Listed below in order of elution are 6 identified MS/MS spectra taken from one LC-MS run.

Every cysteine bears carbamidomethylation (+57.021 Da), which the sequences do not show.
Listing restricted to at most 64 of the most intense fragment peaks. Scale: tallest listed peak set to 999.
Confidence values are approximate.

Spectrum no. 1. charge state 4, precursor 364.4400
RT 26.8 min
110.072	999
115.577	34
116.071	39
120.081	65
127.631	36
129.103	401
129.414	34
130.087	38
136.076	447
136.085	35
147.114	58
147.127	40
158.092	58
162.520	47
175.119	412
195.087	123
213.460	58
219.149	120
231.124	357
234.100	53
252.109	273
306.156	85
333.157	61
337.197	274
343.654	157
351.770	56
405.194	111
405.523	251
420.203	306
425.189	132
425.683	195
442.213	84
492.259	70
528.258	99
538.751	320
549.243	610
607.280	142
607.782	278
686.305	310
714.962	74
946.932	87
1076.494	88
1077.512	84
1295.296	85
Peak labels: 110.072 is immonium H, 136.076 is immonium Y, 158.092 is y1-NH3, 175.119 is y1, 195.087 is internal HG, 252.109 is internal HGG, 306.156 is y2, 343.654 is y5++, 405.194 is y10+++, 420.203 is y3, 425.189 is y6++, 538.751 is y9++, 549.243 is y4, 607.280 is y10++, 686.305 is y5, 1076.494 is y9
Likeliest peptide: IKHGGLYHENMR
Probability correct: 99%
Next best: -
PTMs: none | Precursor error: +4.1 ppm

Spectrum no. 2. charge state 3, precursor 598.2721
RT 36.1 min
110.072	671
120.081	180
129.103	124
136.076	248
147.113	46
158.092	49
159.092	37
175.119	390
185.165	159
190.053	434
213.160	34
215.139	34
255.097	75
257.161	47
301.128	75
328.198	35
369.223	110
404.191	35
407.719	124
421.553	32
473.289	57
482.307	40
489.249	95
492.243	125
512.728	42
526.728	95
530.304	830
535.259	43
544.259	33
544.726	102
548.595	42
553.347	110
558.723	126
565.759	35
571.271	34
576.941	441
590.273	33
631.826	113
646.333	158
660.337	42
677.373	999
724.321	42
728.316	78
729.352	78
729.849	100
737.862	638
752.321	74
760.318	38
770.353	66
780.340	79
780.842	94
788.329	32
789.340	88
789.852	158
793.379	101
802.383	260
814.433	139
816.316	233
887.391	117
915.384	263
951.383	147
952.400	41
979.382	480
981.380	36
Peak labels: 110.072 is immonium H, 120.081 is immonium F, 136.076 is immonium Y, 158.092 is y1-NH3, 175.119 is y1, 190.053 is b1, 255.097 is b2-CH4SO, 257.161 is y2-NH3, 301.128 is internal YH, 328.198 is y3-NH3, 404.191 is internal FGQA, 407.719 is y7++, 473.289 is y4, 489.249 is y8++, 492.243 is y12+++, 530.304 is y5, 535.259 is y13+++, 558.723 is b8++, 576.941 is parent-CH4SO+++, 631.826 is y10++, 677.373 is y6, 729.352 is y12-NH3++, 729.849 is y12-NH3++ isotope, 737.862 is y12++, 752.321 is b6-CH4SO, 760.318 is b12++, 788.329 is a6, 793.379 is y13-H2O++, 802.383 is y13++, 814.433 is y7, 816.316 is b6, 915.384 is b7-CH4SO, 951.383 is a7, 979.382 is b7
Likeliest peptide: (+42.01)-M(+15.99)EPDREYHFGQAVR
Probability correct: 99%
Next best: -
PTMs: acetylation on the N-terminus and oxidation on M1 | Precursor error: -3.0 ppm

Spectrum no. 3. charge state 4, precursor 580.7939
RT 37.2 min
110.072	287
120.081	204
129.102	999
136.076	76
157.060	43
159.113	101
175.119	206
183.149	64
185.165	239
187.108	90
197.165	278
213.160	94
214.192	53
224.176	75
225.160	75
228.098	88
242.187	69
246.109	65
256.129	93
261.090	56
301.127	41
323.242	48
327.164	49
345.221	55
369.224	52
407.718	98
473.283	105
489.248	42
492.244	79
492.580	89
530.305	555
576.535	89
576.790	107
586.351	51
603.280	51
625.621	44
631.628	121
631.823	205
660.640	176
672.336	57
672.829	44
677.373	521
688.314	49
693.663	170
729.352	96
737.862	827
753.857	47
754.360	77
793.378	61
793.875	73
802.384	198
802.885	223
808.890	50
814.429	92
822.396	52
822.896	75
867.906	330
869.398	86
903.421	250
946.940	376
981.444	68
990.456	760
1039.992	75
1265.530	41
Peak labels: 110.072 is immonium H, 120.081 is immonium F, 136.076 is immonium Y, 159.113 is internal VS-CO, 175.119 is y1, 185.165 is internal IV-CO, 187.108 is internal VS, 213.160 is internal IV, 214.192 is a2, 224.176 is b2-H2O, 225.160 is b2-NH3, 228.098 is internal SSA-H2O, 242.187 is b2, 246.109 is internal SSA, 261.090 is internal ME, 301.127 is internal YH, 323.242 is b3-H2O, 345.221 is y3, 407.718 is y7++, 473.283 is y4, 489.248 is y8++, 492.244 is y12+++, 492.580 is y12+++ isotope, 530.305 is y5, 576.535 is parent-NH3++++, 576.790 is parent-NH3++++ isotope, 586.351 is b6, 631.628 is y16+++, 631.823 is y10++, 660.640 is y17+++, 672.336 is b12++, 677.373 is y6, 693.663 is y18+++, 729.352 is y12-NH3++, 737.862 is y12++, 793.378 is y13-H2O++, 793.875 is y13-NH3++, 802.384 is y13++, 802.885 is y13++ isotope, 814.429 is y7, 822.396 is b14++, 822.896 is b14++ isotope, 867.906 is y14++, 903.421 is y15++, 946.940 is y16++, 981.444 is y17-H2O++, 990.456 is y17++, 1039.992 is y18++
Likeliest peptide: KIVSSAMEPDREYHFGQAVR
Probability correct: 99%
Next best: -
PTMs: none | Precursor error: +1.5 ppm

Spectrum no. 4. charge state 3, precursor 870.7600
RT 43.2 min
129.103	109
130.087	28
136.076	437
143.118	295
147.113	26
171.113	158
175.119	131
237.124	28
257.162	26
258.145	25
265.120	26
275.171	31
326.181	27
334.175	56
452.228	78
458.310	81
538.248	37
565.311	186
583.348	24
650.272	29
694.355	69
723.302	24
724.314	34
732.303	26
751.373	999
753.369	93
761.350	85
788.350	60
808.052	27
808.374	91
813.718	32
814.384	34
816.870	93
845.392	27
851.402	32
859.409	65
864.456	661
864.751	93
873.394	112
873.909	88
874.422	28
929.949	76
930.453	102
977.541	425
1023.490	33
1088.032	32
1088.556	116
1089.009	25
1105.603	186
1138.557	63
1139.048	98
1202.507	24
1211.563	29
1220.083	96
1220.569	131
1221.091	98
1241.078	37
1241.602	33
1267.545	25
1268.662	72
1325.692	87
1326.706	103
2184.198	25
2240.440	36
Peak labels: 136.076 is immonium Y, 143.118 is internal AV-CO, 171.113 is internal AV, 175.119 is y1, 237.124 is internal YT-CO, 265.120 is internal YT, 334.175 is internal AVY, 452.228 is y3, 565.311 is y4, 694.355 is y5, 751.373 is y6, 808.374 is b14-H2O++, 864.456 is y7, 864.751 is parent-H2O+++, 873.909 is b15++, 930.453 is b16++, 977.541 is y8, 1023.490 is b18++, 1105.603 is y9, 1268.662 is y10, 1325.692 is y11, 1326.706 is y11 isotope
Likeliest peptide: YGVKAVYTCNEGYQLLGEINYR
Probability correct: 90%
Next best: -
PTMs: only the fixed ones | Precursor error: -0.1 ppm

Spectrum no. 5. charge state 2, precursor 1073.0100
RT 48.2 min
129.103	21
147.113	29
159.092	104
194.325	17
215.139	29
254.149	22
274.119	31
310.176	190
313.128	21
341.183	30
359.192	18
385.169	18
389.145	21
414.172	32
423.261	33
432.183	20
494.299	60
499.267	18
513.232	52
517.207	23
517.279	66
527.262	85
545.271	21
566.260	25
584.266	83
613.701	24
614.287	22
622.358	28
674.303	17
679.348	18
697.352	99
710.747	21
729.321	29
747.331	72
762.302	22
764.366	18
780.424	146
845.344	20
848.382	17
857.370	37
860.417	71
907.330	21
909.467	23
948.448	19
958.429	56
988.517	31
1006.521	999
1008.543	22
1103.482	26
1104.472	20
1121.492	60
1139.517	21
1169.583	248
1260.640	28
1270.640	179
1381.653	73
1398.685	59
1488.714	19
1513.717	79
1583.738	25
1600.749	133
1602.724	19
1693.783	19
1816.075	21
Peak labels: 129.103 is y1-H2O, 147.113 is y1, 159.092 is immonium W, 215.139 is b2, 254.149 is b3-H2O, 274.119 is internal SW, 310.176 is y2, 341.183 is b4-H2O, 359.192 is b4, 385.169 is internal PEGT, 389.145 is internal WSD, 423.261 is y3, 494.299 is y4, 513.232 is internal PEGTQ, 517.207 is internal WSDQ, 517.279 is a5, 527.262 is b5-H2O, 545.271 is b5, 584.266 is internal PEGTQA, 614.287 is b6-H2O, 622.358 is y5, 729.321 is b7-H2O, 747.331 is b7, 780.424 is y7, 857.370 is b8-H2O, 909.467 is y8, 958.429 is b9-H2O, 988.517 is y9-H2O, 1006.521 is y9, 1121.492 is b10-H2O, 1169.583 is y10, 1270.640 is y11, 1381.653 is y12-NH3, 1398.685 is y12, 1513.717 is y13, 1583.738 is y14-NH3, 1600.749 is y14
Likeliest peptide: LTGSWSDQTYPEGTQAIYK
Probability correct: 99%
Next best: -
PTMs: none | Precursor error: -0.4 ppm

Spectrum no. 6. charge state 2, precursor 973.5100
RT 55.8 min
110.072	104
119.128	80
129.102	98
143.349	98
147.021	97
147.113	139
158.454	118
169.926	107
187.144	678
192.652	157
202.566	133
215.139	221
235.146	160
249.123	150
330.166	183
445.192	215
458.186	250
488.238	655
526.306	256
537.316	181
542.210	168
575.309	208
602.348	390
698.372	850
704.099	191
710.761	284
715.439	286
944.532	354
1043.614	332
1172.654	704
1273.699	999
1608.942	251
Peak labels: 129.102 is y1-H2O, 147.113 is y1, 187.144 is a2, 215.139 is b2, 330.166 is b3, 445.192 is b4, 458.186 is internal LDDN, 542.210 is b5-NH3, 602.348 is y5, 715.439 is y6, 944.532 is y8, 1043.614 is y9, 1172.654 is y10, 1273.699 is y11
Likeliest peptide: TLDDNLTEVQTIVEQVK isolated at M+1
Probability correct: 90%
Next best: -
PTMs: none

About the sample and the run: The sample analysed here came from Homo sapiens. The fragments were produced by HCD.